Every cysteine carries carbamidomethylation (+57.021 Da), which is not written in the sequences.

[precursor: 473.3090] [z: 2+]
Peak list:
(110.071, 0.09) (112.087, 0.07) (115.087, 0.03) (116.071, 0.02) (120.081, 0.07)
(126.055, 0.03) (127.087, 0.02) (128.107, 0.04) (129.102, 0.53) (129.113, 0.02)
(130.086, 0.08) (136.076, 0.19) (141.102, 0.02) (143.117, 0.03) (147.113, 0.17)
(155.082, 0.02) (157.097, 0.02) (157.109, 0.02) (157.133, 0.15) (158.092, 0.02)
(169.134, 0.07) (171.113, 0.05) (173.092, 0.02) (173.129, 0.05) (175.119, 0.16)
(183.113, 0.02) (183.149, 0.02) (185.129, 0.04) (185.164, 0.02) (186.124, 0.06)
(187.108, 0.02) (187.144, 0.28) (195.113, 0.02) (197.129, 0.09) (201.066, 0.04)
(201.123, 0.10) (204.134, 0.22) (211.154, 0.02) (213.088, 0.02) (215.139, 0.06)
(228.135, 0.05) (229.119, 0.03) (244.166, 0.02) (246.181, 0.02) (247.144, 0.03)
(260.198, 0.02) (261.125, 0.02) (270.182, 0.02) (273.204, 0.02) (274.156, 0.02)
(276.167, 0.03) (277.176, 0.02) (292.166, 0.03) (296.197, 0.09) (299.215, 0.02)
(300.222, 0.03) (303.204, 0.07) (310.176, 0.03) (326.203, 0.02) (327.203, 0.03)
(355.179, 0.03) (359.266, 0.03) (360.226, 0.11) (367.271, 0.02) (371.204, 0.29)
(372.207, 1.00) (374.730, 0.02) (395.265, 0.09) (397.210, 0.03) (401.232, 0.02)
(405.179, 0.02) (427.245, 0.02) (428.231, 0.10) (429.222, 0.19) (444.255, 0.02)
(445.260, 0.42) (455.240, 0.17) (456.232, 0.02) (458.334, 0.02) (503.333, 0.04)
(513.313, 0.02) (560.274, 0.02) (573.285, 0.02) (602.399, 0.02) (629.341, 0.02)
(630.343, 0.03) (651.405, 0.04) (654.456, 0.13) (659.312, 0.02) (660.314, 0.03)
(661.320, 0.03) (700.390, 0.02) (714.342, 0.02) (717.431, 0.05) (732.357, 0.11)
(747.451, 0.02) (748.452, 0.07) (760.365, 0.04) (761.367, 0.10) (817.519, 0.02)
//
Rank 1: KYPVVVIK
Assignment confidence: 90%
Alternative assignments: -
Formula: C47H80N10O10
Calculated monoisotopic mass: 944.6059 Da
Error: -2.6 ppm
Bond coverage: 6 of 7
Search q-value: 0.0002
Neutral mass: 944.603 Da
Order not fixed by the main ion series: P3-V4
Fragment matches: y1-H2O (129.102), y1-NH3 (130.086), imm Y (136.076), y1 (147.113), y2 (260.198), b2-H2O (274.156), b2 (292.166), y3 (359.266), b3-H2O (371.204), y4 (458.334), y6 (654.456), y7 (817.519)

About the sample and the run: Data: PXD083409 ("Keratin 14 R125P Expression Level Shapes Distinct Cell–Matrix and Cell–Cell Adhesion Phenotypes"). Biological source: Homo sapiens. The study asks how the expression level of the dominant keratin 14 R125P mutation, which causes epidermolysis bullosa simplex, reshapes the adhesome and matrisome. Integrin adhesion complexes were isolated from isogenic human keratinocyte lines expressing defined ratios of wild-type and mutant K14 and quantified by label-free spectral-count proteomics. Recorded for this sample: material: integrin adhesion complexes from keratinocytes; time: 72 h culture; extract: DTBP-crosslinked integrin adhesion complex isolation, in-gel trypsin digestion. The peptides result from digestion with trypsin. Instrument for these spectra: Q Exactive HF.